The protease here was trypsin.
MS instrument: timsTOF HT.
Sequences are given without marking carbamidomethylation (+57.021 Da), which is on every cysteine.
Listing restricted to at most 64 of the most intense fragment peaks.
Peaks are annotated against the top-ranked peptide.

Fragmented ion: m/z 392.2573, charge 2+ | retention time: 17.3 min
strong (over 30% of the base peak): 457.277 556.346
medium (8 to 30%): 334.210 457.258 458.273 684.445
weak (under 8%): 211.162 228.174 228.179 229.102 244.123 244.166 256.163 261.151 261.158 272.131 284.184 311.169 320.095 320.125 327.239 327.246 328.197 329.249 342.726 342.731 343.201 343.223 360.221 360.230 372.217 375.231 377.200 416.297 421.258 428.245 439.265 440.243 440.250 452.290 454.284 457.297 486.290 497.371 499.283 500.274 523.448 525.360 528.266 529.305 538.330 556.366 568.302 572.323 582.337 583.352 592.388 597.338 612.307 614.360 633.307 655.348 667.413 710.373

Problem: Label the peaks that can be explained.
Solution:
y2+: 261.158
y3+: 360.221
y4+: 457.277
y5+: 556.346
y6+: 684.445
y6++: 342.726
b2+: 228.174
b3+: 327.239
y3-NH3+: 343.201
y4-H2O+: 439.265
y4-NH3+: 440.250
y6-NH3+: 667.413
y6-NH3++: 334.210

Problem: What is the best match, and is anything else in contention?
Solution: VKVPVNK [near certain]

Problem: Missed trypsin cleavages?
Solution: The enzyme failed to cut after K2, giving a count of 1.

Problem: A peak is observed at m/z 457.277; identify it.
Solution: The ion at m/z 457.277 is y4+, corresponding to the last 4 residues (PVNK), charge 1+.